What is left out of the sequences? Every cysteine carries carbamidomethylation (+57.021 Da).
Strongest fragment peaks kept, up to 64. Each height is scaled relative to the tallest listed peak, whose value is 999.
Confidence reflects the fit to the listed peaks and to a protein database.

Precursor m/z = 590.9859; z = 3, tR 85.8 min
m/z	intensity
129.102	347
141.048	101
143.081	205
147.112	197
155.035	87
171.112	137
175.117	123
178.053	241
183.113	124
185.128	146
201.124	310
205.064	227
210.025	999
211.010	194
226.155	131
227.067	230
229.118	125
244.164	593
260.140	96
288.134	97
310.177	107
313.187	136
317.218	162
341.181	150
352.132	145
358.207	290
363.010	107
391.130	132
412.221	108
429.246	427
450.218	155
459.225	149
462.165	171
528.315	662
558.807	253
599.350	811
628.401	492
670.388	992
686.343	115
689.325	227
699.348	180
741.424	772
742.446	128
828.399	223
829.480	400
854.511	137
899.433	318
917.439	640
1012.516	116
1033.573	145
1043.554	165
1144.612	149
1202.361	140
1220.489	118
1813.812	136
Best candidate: EVVKTCEALAAAVANPK (prob. 0.99)
Monoisotopic mass: 1769.9346 Da
Matched intensity: 62%
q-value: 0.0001
Order taken from the database: E1-V2, V3-A8
Explained peaks:
y1	147.112
y2	244.164
y3	358.207
y4	429.246
y5	528.315
y6	599.350
y7	670.388
y8	741.424
y9	854.511
b2	229.118
b8	917.439
b8(2+)	459.225
y1-H2O	129.102
y2-H2O	226.155
y3-NH3	341.181
y4-NH3	412.221
b3-H2O	310.177
b6-H2O	699.348
b7-H2O	828.399
b8-H2O	899.433
b8-H2O(2+)	450.218
b9-H2O	1012.516
a2	201.124
AA internal	143.081
AV internal	171.112
AL internal	185.128
AAAV internal	313.187
TCE internal	391.130
TCEA internal	462.165
Probable second peptide in the scan: M[Oxidation]GFSNPTLGIK (2+), giving b2 205.064, y3 317.218, b3 352.132, y6 628.401, y7 742.446, y8 829.480, y10 1033.573

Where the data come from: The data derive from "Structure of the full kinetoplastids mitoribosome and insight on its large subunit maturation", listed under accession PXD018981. Organisms in this study: Leishmania tarentolae and Trypanosoma cruzi cruzi. Peptides were generated by digestion with trypsin. Which instrument? Q Exactive.